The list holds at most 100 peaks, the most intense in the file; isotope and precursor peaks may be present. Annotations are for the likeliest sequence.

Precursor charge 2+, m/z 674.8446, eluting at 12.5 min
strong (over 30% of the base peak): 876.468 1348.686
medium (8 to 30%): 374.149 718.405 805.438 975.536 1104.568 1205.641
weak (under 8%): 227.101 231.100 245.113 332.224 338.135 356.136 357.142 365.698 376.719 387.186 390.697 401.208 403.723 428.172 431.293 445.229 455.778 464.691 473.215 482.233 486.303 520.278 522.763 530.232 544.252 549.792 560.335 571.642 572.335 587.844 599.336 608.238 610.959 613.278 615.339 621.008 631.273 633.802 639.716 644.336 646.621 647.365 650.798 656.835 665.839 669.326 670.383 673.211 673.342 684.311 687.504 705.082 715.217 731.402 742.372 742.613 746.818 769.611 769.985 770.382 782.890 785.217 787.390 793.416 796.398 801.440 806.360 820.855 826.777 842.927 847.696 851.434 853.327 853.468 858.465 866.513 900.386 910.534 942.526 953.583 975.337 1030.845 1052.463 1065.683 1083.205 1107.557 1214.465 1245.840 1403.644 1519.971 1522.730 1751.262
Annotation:
332.224 → y3
431.293 → y4
560.335 → y5
647.365 → y6
718.405 → y7
805.438 → y8
876.468 → y9
975.536 → y10
1104.568 → y11
1205.641 → y12
245.113 → b2
374.149 → b3
473.215 → b4
544.252 → b5
631.273 → b6
858.465 → y9-H2O
227.101 → b2-H2O
356.136 → b3-H2O
613.278 → b6-H2O
684.311 → b7-H2O
900.386 → b9-H2O
445.229 → a4
665.839 → parent-H2O++
1348.686 → parent
387.186 → internal EVAS
357.142 → b3-H2O isotope
Candidates, best first:
* [Acetyl]-TTEVASASEVKKG	0.99
Formula: C56H97N15O23
Share of listed intensity explained: 72%
Bonds covered: 10 of 12
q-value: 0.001

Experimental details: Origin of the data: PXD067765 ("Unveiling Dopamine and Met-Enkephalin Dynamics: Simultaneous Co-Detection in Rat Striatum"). The sample material stems from Rattus norvegicus. Sample conditions: material: striatal slice releasate; extract: C18 microbead capture. Peptides analyzed as is, no protease digest. Spectra were acquired on timsTOF Pro 2.